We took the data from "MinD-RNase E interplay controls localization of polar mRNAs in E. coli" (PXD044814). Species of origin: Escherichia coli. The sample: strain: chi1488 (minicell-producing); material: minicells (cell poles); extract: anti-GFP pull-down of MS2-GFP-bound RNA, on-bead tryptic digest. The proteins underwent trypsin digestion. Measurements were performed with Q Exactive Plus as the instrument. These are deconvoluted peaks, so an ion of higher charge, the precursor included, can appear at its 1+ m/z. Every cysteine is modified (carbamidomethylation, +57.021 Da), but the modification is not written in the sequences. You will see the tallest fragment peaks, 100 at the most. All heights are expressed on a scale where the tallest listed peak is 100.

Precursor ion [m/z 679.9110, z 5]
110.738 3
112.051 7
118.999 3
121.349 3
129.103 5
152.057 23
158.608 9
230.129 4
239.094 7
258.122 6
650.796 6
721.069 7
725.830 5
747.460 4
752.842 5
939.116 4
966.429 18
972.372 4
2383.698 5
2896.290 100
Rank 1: AWNQPGNNGQDRDPWGSSKPGGNSEGNGNKGGR 60%
Precursor neutral mass: 3394.519 Da
Ion assignments:
y29	2896.290
y14++	650.796
b2	258.122
a2	230.129